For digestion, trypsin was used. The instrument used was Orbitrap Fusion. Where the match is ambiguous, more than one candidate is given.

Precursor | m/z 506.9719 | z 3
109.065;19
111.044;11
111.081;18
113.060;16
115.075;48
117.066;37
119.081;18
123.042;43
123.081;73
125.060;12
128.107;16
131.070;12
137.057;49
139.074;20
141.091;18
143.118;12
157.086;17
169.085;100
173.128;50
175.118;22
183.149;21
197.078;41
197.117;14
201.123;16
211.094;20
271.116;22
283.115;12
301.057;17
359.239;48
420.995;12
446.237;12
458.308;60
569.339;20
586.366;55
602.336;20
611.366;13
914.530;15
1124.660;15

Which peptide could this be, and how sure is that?
VTPPPLGTGLQVALR (99%)

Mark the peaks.
m/z 175.12: y1
m/z 359.24: y3
m/z 458.31: y4
m/z 586.37: y5
m/z 611.37: y12^2+
m/z 201.12: b2
m/z 569.34: y5-NH3
m/z 173.13: a2

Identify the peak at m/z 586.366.
mz=586.366; ion=y5; description=the last 5 residues (QVALR), charge 1+